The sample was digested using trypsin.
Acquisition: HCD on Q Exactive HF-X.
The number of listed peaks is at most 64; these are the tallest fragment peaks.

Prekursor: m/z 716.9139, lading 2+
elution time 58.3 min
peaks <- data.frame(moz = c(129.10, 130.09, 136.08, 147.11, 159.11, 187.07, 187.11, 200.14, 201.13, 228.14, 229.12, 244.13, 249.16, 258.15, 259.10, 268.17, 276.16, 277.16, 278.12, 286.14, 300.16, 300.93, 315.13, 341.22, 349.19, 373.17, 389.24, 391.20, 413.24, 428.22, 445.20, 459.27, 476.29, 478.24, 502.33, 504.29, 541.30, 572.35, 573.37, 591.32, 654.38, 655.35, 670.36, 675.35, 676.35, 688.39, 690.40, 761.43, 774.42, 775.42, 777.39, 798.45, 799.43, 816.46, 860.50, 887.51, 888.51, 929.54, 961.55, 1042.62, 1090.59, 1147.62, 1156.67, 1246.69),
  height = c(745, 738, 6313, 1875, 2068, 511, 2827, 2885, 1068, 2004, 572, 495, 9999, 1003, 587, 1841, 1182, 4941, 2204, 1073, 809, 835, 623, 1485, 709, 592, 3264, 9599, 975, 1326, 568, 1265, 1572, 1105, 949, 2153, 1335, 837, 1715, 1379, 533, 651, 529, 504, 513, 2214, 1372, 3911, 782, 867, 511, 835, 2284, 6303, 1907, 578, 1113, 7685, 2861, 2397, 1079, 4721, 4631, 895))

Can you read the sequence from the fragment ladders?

The 2+ precursor ion, m/z 716.9139, has neutral mass 1431.813 Da.

Reading from the C-terminal end, the y series starts at water plus a proton (19.018):
y1 147.11: +128.09 = K
y2 276.16: +129.05 = E
y3 389.24: +113.08 = L/I
y4 502.33: +113.09 = L/I
y5 573.37: +71.04 = A
y6 688.39: +115.02 = D
y7 816.46: +128.07 = Q
y8 929.54: +113.08 = L/I
y9 1042.62: +113.08 = L/I
y10 1156.67: +114.05 = N
What is left from the last y ion to MH+: 276.15 = tentatively L/I + Y, order unknown

b ladder (N-terminus first), start = proton (1.007):
b2 277.16: +276.15 = tentatively L/I + Y, order unknown
b3 391.20: +114.04 = N
b4 504.29: +113.09 = L/I

Partial sequence: <276.15>NLLQDALLEK. Each L may be isoleucine.

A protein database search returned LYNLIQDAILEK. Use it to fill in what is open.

276.15: LY, 276.147 by calculation
The peptide's calculated mass is 1431.797 Da.

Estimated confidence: near certain
Marked peaks:
mz,ion
129.10,y1-H2O
130.09,y1-NH3
136.08,Y immonium
147.11,y1
187.07,DA internal
200.14,NL-CO internal
228.14,NL internal
249.16,a2
258.15,y2-H2O
276.16,y2
277.16,b2
278.12,YN internal
300.16,DAI internal
315.13,QDA internal
341.22,NLI internal
389.24,y3
391.20,b3
413.24,DAIL internal
428.22,IQDA internal
476.29,a4
502.33,y4
504.29,b4
573.37,y5
688.39,y6
798.45,y7-H2O
799.43,y7-NH3
816.46,y7
929.54,y8
1042.62,y9
1156.67,y10
Likely co-fragmented peptide: DITDVIVADVGASR/2 at m/z 715.89, with b2 229.12, b4 445.20, y7 675.35, y8 774.42, y9 887.51